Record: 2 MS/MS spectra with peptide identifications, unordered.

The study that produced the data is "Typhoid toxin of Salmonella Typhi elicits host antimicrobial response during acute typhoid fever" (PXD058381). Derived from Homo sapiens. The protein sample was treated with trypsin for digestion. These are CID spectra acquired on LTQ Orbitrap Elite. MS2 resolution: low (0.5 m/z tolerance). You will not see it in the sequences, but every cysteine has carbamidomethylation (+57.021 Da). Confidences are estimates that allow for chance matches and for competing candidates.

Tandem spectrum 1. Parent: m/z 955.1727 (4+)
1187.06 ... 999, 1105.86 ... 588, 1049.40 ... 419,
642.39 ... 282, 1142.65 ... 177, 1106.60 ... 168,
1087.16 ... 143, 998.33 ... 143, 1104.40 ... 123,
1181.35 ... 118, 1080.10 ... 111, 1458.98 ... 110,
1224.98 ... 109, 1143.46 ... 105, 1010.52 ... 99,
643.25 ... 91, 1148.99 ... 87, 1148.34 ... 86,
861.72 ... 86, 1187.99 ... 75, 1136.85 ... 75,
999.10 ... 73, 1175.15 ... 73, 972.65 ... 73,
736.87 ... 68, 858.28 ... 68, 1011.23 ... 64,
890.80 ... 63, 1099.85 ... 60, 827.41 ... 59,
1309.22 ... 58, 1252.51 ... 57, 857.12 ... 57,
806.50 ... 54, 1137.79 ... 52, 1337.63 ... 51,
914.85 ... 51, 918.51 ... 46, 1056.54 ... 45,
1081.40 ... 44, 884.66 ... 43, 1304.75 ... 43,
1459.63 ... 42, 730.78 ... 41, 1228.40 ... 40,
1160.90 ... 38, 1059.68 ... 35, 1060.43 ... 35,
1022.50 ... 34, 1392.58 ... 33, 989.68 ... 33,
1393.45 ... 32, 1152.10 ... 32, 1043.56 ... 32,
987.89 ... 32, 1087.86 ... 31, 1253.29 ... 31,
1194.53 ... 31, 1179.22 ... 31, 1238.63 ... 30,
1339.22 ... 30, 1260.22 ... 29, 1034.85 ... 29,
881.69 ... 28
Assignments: 642.39: y5; 861.72: y13^2+; 998.33: y16^2+ +GSE; 1010.52: y24^3+; 1105.86: y27^3+ +GLD; 1148.34: y28^3+ +Q; 1181.35: b10; 1049.40: b18^2+; 1104.40: y18^2+ or y9-H2O; 643.25: y5 iso1
Leading candidate: FLDQGLDDNYCRNPDGSERPWCYTTDPQIER
Reliability: 90%
Chemical formula: C162H237N47O57S2; Matched intensity: 33%

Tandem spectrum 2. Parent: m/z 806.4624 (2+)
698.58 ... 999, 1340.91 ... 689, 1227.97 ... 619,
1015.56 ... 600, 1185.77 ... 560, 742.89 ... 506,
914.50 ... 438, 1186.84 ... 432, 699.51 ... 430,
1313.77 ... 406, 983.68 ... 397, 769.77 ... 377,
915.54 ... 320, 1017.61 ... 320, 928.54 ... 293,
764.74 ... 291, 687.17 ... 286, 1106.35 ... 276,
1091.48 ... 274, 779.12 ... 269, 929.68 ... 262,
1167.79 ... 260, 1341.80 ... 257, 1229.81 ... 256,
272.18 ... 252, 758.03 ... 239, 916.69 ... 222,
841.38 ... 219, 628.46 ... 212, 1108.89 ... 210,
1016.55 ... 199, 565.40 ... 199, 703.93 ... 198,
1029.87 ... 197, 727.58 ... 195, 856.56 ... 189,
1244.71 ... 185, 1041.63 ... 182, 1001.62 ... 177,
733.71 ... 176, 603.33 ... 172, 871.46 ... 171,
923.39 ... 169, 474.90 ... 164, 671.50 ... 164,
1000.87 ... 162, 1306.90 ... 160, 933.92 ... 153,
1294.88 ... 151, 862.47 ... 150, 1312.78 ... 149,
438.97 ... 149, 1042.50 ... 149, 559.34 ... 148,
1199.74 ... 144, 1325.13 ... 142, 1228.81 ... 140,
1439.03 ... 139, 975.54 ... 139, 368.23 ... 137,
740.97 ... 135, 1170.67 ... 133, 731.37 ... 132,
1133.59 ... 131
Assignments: 272.18: y2 +PR; 698.58: y6; 928.54: y8 +TE; 1015.56: y9 +S; 1185.77: y11 +GL; 914.50: b10; 1001.62: b11 +S; 1340.91: b14 +ILI; 368.23: y3-NH3; 1167.79: y11-H2O; 699.51: y6 iso1; 915.54: b10 iso1; 1016.55: y9 iso1; 1186.84: y11 iso1
Leading candidate: AAGARGLSTESILIPR
Reliability: 99%
Chemical formula: C69H122N22O22; Matched intensity: 35%